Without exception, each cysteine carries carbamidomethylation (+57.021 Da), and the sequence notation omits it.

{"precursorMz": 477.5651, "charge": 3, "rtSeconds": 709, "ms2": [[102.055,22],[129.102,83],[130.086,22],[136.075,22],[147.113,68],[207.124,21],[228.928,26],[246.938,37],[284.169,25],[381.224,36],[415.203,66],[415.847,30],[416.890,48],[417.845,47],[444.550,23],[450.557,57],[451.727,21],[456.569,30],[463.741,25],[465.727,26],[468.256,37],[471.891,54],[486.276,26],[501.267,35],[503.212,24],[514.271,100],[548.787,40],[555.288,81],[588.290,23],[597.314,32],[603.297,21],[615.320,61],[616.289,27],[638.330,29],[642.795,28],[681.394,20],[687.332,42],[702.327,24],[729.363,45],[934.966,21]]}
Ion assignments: 147.113: y1 +K, 284.169: y2 +H, 381.224: y3 +P, 468.256: y4 +S, 555.288: y5 +S, 702.327: y6 +M[+15.9949], 415.203: b4, 514.271: b5 +V, 615.320: b6 +T, 729.363: b7 +N, 642.795: b12++, 129.102: y1-H2O, 130.086: y1-NH3, 597.314: b6-H2O, 486.276: a5, 471.891: p-NH3+++
Sequence: NRSGVTNM[+15.9949]SSPHK
Assignment confidence: 0.99
Other contenders: none close
Molecular formula: C56H95N21O21S; Theoretical neutral mass: 1429.6732 Da; Mass error: +0.2 ppm; Share of listed intensity explained: 52%; Protein match: TBC1 domain family member 13 (TBC1D13, Q9NVG8); Location: 175-187; Measured neutral mass: 1429.673 Da; Order not fixed by the main ion series: N1-G4

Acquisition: The biological material was derived from Homo sapiens. Digestion of the proteins employed trypsin. The data were collected using HCD fragmentation.